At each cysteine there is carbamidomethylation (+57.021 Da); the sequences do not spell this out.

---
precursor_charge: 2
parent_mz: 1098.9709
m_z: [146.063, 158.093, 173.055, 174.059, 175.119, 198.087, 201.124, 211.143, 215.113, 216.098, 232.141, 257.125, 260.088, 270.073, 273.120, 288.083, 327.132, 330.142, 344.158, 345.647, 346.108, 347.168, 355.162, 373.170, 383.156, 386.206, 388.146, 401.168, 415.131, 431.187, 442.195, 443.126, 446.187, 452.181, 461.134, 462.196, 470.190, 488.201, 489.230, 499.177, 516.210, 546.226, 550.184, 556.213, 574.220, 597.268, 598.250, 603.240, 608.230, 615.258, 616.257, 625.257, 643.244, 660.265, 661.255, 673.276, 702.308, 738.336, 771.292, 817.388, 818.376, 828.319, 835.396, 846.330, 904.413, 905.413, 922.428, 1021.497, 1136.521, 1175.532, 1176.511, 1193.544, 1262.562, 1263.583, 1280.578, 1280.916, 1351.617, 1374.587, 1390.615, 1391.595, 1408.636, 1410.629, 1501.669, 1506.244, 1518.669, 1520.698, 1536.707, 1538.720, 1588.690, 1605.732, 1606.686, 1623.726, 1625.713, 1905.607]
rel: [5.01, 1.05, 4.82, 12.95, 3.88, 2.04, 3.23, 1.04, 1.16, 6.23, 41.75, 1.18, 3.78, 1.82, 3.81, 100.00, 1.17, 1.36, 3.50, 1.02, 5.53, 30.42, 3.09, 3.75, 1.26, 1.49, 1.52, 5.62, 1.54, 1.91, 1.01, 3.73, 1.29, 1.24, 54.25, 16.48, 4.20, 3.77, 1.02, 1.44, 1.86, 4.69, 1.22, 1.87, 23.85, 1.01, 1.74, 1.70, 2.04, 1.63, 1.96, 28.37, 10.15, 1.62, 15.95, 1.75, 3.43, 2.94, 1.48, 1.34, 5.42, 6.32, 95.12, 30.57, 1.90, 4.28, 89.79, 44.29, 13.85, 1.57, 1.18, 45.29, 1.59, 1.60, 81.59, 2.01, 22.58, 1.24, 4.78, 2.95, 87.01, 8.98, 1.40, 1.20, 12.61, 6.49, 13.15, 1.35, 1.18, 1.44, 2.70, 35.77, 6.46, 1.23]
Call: [+42.0106]-MDGDLSQGASGDVSPIYDDGR
How sure: 99%
Mods: acetylation on the N-terminus; Theoretical neutral mass: 2195.9277 Da; Matched intensity: 92%; Bonds covered: 19 of 20; From protein: Insulin-like growth factor 2 mRNA-binding protein 1 isoform X3 (LOC113494044, A0A7E5VIA9); Location: 1-21; Neutral mass: 2195.927 Da
Peak identities: 175.119 [y1] | 232.141 [y2] | 347.168 [y3] | 462.196 [y4] | 625.257 [y5] | 738.336 [y6] | 835.396 [y7] | 922.428 [y8] | 1021.497 [y9] | 1136.521 [y10] | 1193.544 [y11] | 1280.578 [y12] | 1351.617 [y13] | 1408.636 [y14] | 1536.707 [y15] | 1623.726 [y16] | 174.059 [b1] | 346.108 [b3] | 461.134 [b4] | 574.220 [b5] | 661.255 [b6] | 846.330 [b8] | 158.093 [y1-NH3] | 215.113 [y2-NH3] | 330.142 [y3-NH3] | 608.230 [y5-NH3] | 817.388 [y7-H2O] | 818.376 [y7-NH3] | 904.413 [y8-H2O] | 1175.532 [y11-H2O] | 1176.511 [y11-NH3] | 1262.562 [y12-H2O] | 1390.615 [y14-H2O] | 1518.669 [y15-H2O] | 1605.732 [y16-H2O] | 1606.686 [y16-NH3] | 443.126 [b4-H2O] | 556.213 [b5-H2O] | 643.244 [b6-H2O] | 771.292 [b7-H2O] | 828.319 [b8-H2O] | 146.063 [a1] | 546.226 [a5] | 173.055 [int(DG)] | 198.087 [int(SQ-H2O)] | 201.124 [int(LS)] | 211.143 [int(PI)] | 216.098 [int(SQ)] | 257.125 [int(QGA)] | 260.088 [int(SGD)] | 273.120 [int(SQG)] | 288.083 [int(DGD)] | 344.158 [int(SQGA)] | 373.170 [int(GDLS)] | 386.206 [int(LSQG)] | 401.168 [int(DGDL)]

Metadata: The study covers Spodoptera frugiperda and Trichoplusia ni. Experimental condition: strain: High Five; material: cells; extract: tryptic peptides, high pH reversed-phase prefractionated; method: MaxQuant Andromeda peak list, HCD FTMS. Digested with trypsin. Fragment peaks have been charge-reduced to 1+ wherever their charge could be determined.